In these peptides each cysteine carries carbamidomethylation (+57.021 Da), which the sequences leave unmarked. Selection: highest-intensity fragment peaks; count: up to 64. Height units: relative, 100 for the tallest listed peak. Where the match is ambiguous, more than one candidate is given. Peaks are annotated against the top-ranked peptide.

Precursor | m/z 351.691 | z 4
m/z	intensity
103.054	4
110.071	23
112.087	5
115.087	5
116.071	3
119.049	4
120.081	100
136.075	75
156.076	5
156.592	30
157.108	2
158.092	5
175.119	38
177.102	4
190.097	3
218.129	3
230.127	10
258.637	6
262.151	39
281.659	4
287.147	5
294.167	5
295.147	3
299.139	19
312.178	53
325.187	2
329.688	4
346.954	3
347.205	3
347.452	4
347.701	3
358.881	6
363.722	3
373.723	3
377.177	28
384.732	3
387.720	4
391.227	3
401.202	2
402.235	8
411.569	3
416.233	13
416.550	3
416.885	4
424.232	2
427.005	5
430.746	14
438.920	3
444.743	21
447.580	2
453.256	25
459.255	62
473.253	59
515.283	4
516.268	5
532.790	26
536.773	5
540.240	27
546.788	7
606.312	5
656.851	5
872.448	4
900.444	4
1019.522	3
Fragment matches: Imm-H (110.07), Imm-R-NH3 (112.09), Imm-F (120.08), y(2)++ (156.59), y(1)-H2O (157.11), y(1)-NH3 (158.09), y(1) (175.12), y(3)++ (230.13), y(4)++ (258.64), y(5)++ (287.15), y(2)-H2O (294.17), y(2) (312.18), b(7)++ (387.72), b(8)++ (416.23), b(9)++ (444.74), b(10)++ (473.25), y(4) (516.27), y(11)++ (536.77), b(11)++ (546.79), b(12)-H2O++ (606.31)
Call: FR[Dimethyl]SR[Dimethyl]GGGGGGFHR (90%)
Calculated monoisotopic mass: 1402.7330 Da; Backbone bonds with an ion: 7 of 12; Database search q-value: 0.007; Protein: Splicing factor, proline- and glutamine-rich (SFPQ, P23246); Location: 6-18; Protein's organism: Homo sapiens; Measured neutral mass: 1402.735 Da

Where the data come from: Organism of origin: Homo sapiens. Proteins were cut into peptides with trypsin. The experiment used HCD for fragmentation.